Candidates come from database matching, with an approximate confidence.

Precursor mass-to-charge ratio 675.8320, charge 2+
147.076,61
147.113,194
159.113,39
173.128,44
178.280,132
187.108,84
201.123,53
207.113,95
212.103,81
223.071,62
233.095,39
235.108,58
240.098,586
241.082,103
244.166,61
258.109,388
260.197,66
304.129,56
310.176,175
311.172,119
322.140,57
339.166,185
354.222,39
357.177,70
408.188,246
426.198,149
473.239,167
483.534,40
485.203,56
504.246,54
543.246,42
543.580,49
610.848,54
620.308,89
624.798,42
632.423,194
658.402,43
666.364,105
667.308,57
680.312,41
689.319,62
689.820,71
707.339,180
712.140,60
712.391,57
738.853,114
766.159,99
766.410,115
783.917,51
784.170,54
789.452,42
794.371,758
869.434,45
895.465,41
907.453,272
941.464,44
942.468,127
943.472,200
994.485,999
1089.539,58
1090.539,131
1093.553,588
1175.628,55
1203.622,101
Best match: EQVSISSFYYK
Confidence in the match: secure
Elemental formula: C63H91N13O20 | Monoisotopic mass: 1349.6503 Da | Backbone bonds with an ion: 9 of 10 | Residues the ladder does not order: E1-Q2
Assignments:
mz,ion
147.113,y1
159.113,internal VS-CO
173.128,internal SI-CO
187.108,internal VS
201.123,internal SI
207.113,internal SF-CO
235.108,internal SF
240.098,b2-H2O
241.082,b2-NH3
258.109,b2
304.129,internal SSF-H2O
310.176,y2
322.140,internal SSF
339.166,b3-H2O
357.177,b3
426.198,b4-H2O
473.239,y3
485.203,internal SSFY
620.308,y4
707.339,y5
794.371,y6
907.453,y7
994.485,y8
1093.553,y9

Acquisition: The study covers Homo sapiens and Mus musculus. Recorded for this sample: genotype: JMJD5 wild type. The proteins were cleaved with trypsin. Note that the data were acquired on Orbitrap Fusion Lumos with HCD fragmentation.